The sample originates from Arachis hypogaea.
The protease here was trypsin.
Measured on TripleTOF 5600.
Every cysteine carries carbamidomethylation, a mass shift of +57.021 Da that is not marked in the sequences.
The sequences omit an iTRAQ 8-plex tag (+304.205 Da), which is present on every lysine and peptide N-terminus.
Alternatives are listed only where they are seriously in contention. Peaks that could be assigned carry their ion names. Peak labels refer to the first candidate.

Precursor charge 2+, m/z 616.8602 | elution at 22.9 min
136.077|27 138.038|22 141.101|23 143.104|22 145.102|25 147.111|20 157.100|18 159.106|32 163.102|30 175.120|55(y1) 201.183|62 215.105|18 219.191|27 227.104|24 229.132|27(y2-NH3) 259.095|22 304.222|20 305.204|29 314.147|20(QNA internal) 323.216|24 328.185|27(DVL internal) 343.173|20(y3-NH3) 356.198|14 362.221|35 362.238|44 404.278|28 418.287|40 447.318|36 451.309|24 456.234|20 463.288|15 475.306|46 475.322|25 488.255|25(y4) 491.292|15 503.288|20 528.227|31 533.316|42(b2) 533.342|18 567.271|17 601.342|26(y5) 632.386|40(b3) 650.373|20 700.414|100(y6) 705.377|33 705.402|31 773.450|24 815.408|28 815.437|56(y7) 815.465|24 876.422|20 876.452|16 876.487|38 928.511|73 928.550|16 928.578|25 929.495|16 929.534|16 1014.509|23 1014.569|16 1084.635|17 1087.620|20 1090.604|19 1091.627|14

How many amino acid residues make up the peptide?
Peptide length = 8 residues.

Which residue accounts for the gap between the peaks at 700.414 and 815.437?
It works out to 115.023, which fits aspartate (D) (residue mass 115.027).

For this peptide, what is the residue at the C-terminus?
Arginine (R).

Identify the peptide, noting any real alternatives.
  IDVLQNAR, probability 98%

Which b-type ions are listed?
b2 and b3.

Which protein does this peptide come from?
Uncharacterized protein (Ahy_A07g037359, A0A445CIH8), residues 252 to 259; it is shared, with other genes numbering 1.

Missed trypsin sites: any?
The peptide contains none.

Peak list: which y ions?
y1, y4, y5, y6 and y7.